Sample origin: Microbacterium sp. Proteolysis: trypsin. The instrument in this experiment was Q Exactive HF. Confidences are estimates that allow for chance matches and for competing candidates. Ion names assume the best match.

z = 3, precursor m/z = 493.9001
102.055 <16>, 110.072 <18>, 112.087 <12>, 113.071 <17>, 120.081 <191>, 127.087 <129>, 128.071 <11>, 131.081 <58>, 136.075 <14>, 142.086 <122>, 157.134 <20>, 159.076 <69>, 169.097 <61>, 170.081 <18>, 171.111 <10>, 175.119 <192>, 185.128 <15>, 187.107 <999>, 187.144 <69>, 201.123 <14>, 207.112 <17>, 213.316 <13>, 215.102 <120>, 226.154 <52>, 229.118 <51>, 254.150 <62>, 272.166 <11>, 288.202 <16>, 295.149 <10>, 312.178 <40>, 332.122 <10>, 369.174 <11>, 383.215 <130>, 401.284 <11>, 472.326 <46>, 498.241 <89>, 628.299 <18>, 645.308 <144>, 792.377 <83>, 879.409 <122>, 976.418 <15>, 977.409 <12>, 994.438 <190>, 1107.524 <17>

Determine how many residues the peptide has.
A total of 13 residues.

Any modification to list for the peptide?
Modifications to report: none.

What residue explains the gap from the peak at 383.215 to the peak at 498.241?
Peak-to-peak difference 115.026; matches aspartate (D), residue mass 115.027.

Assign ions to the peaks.
175.12 (y1 +R), 312.18 (y2 +H), 383.22 (y3 +A), 498.24 (y4 +D), 645.31 (y5 +F), 792.38 (y6 +F), 879.41 (y7 +S), 994.44 (y8 +D), 1107.52 (y9 +I), 215.10 (b2 +DV), 295.15 (y2-NH3), 976.42 (y8-H2O), 977.41 (y8-NH3), 187.11 (a2), 131.08 (int GT-CO), 159.08 (int GT), 201.12 (int ID-CO), 229.12 (int ID), 110.07 (imm(H)), 112.09 (imm(R-NH3)), 120.08 (imm(F))

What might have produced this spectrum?
#1 DVGTIDSFFDAHR | secure, 99%